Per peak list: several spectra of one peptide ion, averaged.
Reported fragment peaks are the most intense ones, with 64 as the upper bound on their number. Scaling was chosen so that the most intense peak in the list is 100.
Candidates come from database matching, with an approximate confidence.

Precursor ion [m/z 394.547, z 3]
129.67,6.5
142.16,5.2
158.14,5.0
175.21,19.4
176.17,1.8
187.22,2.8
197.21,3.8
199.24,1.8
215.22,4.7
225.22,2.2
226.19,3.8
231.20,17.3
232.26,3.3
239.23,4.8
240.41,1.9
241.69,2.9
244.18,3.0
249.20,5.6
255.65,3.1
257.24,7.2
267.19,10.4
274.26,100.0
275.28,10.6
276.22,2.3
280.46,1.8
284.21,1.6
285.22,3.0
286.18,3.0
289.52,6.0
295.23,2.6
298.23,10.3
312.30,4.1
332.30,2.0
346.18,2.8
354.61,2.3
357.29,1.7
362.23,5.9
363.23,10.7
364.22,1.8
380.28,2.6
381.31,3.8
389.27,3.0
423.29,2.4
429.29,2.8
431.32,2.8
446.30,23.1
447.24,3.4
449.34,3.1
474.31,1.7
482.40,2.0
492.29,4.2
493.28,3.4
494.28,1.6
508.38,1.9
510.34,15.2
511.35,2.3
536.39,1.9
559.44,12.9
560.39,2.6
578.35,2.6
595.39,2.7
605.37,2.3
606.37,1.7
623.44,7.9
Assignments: y1 +R (175.21) | y2 +V (274.26) | y3 +D (389.27) | y4 +G (446.30) | y5 +I (559.44) | b2 +DK (244.18) | b3 +H (381.31) | b4 +E (510.34) | b5 +I (623.44) | b5++ (312.30) | b2-H2O (226.19) | b3-H2O (363.23) | b4-H2O (492.29) | b3-H2O isotope (364.22) | y4 isotope (447.24) | b4 isotope (511.35) | y5 isotope (560.39)
Interpretation: DKHEIIGDVR
How sure: 99%
PTMs: none; Chemical formula: C50H84N16O17; Monoisotopic mass: 1180.6200 Da; Bonds covered: 8 of 9; Residues whose order the peaks leave open: D1-K2

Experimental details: The sample under study is from Zea mays. These are HCD spectra. The fragment scans are low resolution (about ±0.5 m/z).